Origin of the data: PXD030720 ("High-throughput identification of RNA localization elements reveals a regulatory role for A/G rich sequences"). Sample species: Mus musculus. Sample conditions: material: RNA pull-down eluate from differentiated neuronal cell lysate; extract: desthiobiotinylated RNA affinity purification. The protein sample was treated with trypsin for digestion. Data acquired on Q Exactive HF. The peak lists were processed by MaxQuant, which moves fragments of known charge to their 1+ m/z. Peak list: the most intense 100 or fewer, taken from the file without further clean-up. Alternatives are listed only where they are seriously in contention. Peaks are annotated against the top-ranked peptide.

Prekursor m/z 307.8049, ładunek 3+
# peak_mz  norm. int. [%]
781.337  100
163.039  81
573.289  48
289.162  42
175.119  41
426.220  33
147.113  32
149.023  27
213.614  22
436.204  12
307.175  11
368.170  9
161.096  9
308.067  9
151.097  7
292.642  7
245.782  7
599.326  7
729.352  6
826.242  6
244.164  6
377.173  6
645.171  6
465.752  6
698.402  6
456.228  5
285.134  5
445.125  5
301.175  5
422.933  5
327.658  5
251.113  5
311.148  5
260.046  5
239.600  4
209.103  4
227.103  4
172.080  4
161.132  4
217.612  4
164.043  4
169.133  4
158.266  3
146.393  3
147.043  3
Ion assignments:
y1+	175.119
y3++	213.614
y2+	289.162
y3+	426.220
y4+	573.289
Suggested sequence: NSM(ox)FHNR (prob. 95%)
Modified residues: oxidation on M3
Chemical formula: C37H56N14O12S
Precursor error: +0.6 ppm
Bond coverage: 4 of 6
Organism: Mus musculus
Measured neutral mass: 920.393 Da